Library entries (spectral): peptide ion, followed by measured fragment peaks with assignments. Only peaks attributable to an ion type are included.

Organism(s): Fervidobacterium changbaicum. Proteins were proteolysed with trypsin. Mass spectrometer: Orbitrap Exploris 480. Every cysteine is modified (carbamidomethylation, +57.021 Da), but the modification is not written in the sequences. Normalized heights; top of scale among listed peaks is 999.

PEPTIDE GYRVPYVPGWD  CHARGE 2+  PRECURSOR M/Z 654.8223
> 136.076(122) "imm(Y)"
> 159.091(728) "imm(W)"
> 320.124(240) "y2"
> 341.159(211) "internal PGW"
> 360.164(61) "b3-NH3"
> 377.142(75) "y3"
> 377.196(115) "b3"
> 474.196(578) "y4"
> 476.264(54) "b4"
> 708.385(112) "a6"
> 736.377(294) "b6"
> 807.449(999) "a7"
> 835.445(770) "b7"
> 989.518(336) "b9"
Estimated probability: 99%

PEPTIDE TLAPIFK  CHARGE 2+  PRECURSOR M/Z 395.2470
> 120.081(26) "imm(F)"
> 129.102(72) "y1-H2O"
> 130.086(25) "y1-NH3"
> 141.102(44) "internal AP-CO"
> 147.113(66) "y1"
> 157.134(26) "internal LA-CO"
> 169.097(85) "internal AP"
> 183.149(73) "internal PI-CO"
> 185.128(16) "internal LA"
> 187.144(999) "a2"
> 197.128(17) "b2-H2O"
> 211.144(94) "internal PI"
> 215.139(238) "b2"
> 252.663(48) "y4^2+"
> 276.170(43) "y2-H2O"
> 282.182(81) "internal LAP"
> 286.178(15) "b3"
> 294.181(285) "y2"
> 358.212(51) "internal PIF"
> 407.265(37) "y3"
> 429.251(46) "internal APIF"
> 504.318(204) "y4"
> 575.355(286) "y5"
> 688.441(44) "y6"
Estimated probability: 99%

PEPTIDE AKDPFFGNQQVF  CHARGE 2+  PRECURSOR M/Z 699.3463
> 120.081(999) "imm(F)"
> 166.086(448) "y1"
> 183.113(63) "b2-NH3"
> 200.140(447) "b2"
> 265.154(157) "y2"
> 300.131(94) "internal GNQ"
> 315.166(276) "b3"
> 360.155(137) "internal DPF"
> 392.197(77) "internal PFF"
> 428.186(99) "internal GNQQ"
> 447.200(78) "internal FGNQ"
> 503.246(102) "b9^2+"
> 559.285(185) "b5"
> 691.315(80) "internal PFFGNQ"
> 706.361(252) "b6"
> 763.391(61) "b7"
> 860.393(67) "b8-NH3"
> 877.413(99) "b8"
> 988.466(121) "b9-NH3"
> 1005.474(174) "b9"
> 1116.516(83) "b10-NH3"
> 1133.537(227) "b10"
Estimated probability: 99%